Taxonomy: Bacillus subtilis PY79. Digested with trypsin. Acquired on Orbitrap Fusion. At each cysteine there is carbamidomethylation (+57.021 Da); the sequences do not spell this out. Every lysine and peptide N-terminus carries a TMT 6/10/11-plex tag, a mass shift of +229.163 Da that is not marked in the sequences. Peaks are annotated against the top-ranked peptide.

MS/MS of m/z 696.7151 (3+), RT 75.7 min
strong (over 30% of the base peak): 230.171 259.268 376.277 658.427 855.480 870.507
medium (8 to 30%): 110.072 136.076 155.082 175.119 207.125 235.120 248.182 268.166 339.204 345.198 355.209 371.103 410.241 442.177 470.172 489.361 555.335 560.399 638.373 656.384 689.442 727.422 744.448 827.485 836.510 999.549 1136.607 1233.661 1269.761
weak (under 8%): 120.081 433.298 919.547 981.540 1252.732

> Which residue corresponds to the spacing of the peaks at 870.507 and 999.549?
The gap is 129.042, which matches glutamate (E), residue mass 129.043.

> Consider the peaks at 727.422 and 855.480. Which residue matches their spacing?
Spacing 128.058 -> glutamine (Q), residue mass 128.059.

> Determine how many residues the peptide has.
Its length is 17 residues.

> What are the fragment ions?
m/z 175.12: y1 +R
m/z 658.43: y6
m/z 870.51: y8 +PD
m/z 999.55: y9 +E
m/z 1136.61: y10 +H
m/z 1233.66: y11 +P
m/z 345.20: b1 +D
m/z 555.34: b3 +PL
m/z 656.38: b4 +T
m/z 727.42: b5 +A
m/z 855.48: b6 +Q
m/z 981.54: y9-H2O
m/z 638.37: b4-H2O
m/z 827.49: a6
m/z 207.13: PH-CO internal
m/z 235.12: PH internal
m/z 110.07: imm H
m/z 230.17: tag ion

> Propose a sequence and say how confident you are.
* DPLTAQPHEPDVSALIR - 0.99

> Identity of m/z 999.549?
Identity of m/z 999.549: y9 - the last 9 residues (EPDVSALIR), charge 1+.

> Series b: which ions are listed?
b1, b3, b4, b5 and b6.

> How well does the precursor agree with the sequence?
Computed m/z 696.7144, giving +1.0 ppm error.